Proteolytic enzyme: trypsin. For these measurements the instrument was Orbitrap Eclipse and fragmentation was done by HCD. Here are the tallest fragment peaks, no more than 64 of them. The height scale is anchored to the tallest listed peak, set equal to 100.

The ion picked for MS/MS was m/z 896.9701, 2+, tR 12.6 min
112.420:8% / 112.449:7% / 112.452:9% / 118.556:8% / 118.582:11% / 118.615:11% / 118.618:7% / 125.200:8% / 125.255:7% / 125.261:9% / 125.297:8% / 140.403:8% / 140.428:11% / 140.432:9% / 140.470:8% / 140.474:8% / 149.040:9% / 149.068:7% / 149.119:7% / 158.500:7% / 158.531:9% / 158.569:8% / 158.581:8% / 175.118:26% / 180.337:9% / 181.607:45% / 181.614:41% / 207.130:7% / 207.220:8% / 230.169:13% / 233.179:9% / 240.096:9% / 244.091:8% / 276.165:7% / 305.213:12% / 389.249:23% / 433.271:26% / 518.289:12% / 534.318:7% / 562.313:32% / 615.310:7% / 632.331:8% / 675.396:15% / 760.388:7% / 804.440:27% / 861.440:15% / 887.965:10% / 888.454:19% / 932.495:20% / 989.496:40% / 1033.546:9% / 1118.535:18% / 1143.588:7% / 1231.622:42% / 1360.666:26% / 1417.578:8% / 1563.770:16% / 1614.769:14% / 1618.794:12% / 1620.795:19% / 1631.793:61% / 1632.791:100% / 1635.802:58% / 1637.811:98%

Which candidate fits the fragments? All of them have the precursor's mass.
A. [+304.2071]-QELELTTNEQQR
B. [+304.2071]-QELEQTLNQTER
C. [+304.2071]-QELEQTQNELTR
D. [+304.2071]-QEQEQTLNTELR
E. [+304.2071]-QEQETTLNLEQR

(C)
Per candidate, the matched b and y ions number 10 for A, 14 for B, 17 for C, 8 for D and 6 for E.

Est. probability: 99%
Assignments:
ion	m/z
y10	1231.622
y8	989.496
b2	562.313
b4	804.440
y11	1360.666
y1	175.118
b1	433.271
y3	389.249
b5	932.495
precursor-NH3(2+)	888.454
y9	1118.535
y7	861.440
b3	675.396
tag ion	305.213
y4	518.289
precursor-H2O(2+)	887.965
b6	1033.546
y5	632.331
y2	276.165
y5-NH3	615.310
b7-H2O	1143.588
a2	534.318
y6	760.388